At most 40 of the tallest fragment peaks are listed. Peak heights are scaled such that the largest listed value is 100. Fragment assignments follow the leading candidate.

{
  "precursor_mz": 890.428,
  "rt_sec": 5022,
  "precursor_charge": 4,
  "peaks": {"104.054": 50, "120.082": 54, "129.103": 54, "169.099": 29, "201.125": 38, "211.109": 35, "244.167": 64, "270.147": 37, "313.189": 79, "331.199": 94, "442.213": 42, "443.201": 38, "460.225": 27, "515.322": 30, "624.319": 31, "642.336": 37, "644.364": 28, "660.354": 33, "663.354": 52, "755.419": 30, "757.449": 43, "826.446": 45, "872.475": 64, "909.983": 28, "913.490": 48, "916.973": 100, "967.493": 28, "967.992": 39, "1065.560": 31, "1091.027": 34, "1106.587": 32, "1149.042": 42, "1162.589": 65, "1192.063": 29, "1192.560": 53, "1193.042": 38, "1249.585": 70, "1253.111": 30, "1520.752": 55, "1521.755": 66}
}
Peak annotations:
104.054 → imm M
120.082 → imm F
129.103 → y1-H2O
201.125 → internal-SI
244.167 → y2
313.189 → y3-H2O
331.199 → y3
442.213 → b4-H2O
443.201 → b4-NH3
460.225 → b4
515.322 → y5
642.336 → b6-H2O
644.364 → y6
755.419 → b7-H2O
757.449 → y7
826.446 → b8-H2O
872.475 → y8
913.490 → b9-H2O
916.973 → y17++
967.493 → y18++
967.992 → y18++ 13C
1091.027 → y20++
1106.587 → y10
1192.063 → y22++
1192.560 → y22++ 13C
1520.752 → y14
1521.755 → y14 13C
Ranking: {"QMSIISLASMNSDC[+57.0215]STPSKPTSESFDLELASPK": "90%"}
Modifications: carbamidomethylation on C14
Theoretical neutral mass: 3557.6576 Da
Matched intensity: 71%
Bond coverage: 13 of 32
Organism: Homo sapiens
Precursor neutral mass: 3557.683 Da
Stretches of unproven order: Q1-I4, I5-N11, S12-D13, C14-S15, P17-K19, P20-E23, S24-F25, L29-A30, P32-K33

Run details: organism=Homo sapiens. The protein sample was treated with trypsin for digestion. The spectra were recorded with HCD fragmentation.